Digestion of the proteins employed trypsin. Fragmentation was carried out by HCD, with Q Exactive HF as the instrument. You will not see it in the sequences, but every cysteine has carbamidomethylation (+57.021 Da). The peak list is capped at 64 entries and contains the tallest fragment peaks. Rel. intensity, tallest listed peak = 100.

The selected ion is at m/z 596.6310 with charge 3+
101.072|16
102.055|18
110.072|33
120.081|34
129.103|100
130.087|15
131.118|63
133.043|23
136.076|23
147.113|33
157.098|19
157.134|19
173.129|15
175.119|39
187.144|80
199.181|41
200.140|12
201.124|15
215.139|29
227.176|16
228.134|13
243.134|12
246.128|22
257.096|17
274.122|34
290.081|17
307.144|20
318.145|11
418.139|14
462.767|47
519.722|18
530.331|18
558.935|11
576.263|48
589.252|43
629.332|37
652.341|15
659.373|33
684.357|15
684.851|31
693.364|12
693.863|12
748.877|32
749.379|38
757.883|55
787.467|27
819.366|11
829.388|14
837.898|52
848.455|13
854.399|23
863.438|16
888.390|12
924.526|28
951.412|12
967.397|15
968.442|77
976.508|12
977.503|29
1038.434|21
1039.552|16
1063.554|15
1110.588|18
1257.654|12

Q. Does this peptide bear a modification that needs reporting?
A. No, none.

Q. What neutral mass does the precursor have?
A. 1786.871 Da = 3 × (m/z − 1.00728).

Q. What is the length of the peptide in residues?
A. Peptide length = 14 residues.

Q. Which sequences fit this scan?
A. LCEQFADHKELIER (0.99)

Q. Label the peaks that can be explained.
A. 175.119 = y1; 530.331 = y4; 659.373 = y5; 787.467 = y6; 924.526 = y7; 462.767 = y7^2; 1039.552 = y8; 1110.588 = y9; 1257.654 = y10; 629.332 = y10^2; 693.364 = y11^2; 757.883 = y12^2; 837.898 = y13^2; 558.935 = y13^3; 274.122 = b2; 684.357 = y11-H2O^2; 684.851 = y11-NH3^2; 748.877 = y12-H2O^2; 829.388 = y13-NH3^2; 246.128 = a2; 418.139 = internal CEQ; 101.072 = Q immonium; 102.055 = E immonium; 110.072 = H immonium; 120.081 = F immonium; 133.043 = C(cam) immonium; 693.863 = y11^2 M+1; 749.379 = y12-H2O^2 M+1